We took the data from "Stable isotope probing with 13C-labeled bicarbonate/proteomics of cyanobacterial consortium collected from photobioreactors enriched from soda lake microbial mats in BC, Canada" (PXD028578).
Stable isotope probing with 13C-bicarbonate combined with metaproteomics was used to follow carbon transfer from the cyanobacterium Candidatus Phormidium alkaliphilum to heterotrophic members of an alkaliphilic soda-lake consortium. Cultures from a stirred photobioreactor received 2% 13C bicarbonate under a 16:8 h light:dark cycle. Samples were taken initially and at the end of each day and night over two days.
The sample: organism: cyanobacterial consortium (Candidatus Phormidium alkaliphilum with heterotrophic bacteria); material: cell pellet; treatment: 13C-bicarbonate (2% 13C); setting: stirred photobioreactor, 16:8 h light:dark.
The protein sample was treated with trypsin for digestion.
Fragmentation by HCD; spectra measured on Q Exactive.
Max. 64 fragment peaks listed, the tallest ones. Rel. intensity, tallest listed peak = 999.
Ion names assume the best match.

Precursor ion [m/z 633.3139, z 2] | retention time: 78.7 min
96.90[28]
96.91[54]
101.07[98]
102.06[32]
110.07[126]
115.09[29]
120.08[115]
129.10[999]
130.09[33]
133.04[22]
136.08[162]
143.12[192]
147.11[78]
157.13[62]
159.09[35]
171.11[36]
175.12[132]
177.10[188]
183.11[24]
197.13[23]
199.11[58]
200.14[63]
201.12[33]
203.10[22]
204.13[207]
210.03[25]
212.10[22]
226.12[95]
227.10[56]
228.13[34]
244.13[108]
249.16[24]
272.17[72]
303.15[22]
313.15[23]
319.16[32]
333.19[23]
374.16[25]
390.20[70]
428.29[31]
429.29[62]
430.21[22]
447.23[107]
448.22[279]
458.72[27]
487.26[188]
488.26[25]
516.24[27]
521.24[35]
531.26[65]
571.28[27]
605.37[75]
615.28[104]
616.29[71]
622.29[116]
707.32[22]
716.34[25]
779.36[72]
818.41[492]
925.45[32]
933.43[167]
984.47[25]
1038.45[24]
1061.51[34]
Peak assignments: y1 = 147.11 | y2 = 204.13 | y3 = 319.16 | y4 = 390.20 | y5 = 521.24 | y6 = 622.29 | y8 = 818.41 | y9 = 933.43 | y10++ = 531.26 | b3 = 333.19 | b4 = 448.22 | y1-H2O = 129.10 | y1-NH3 = 130.09 | b4-H2O = 430.21 | a2 = 177.10 | int. PVTMAD = 615.28 | immonium F = 120.08
Top hit: GFKDPVTMADGK
Chance of being right: 99%
Other candidates: none
Modified residues: none
Precursor mass error: +0.8 ppm
Cleavages seen: 9 of 11
Precursor neutral mass: 1264.613 Da
Order not fixed by the main ion series: G1-F2, P5-V6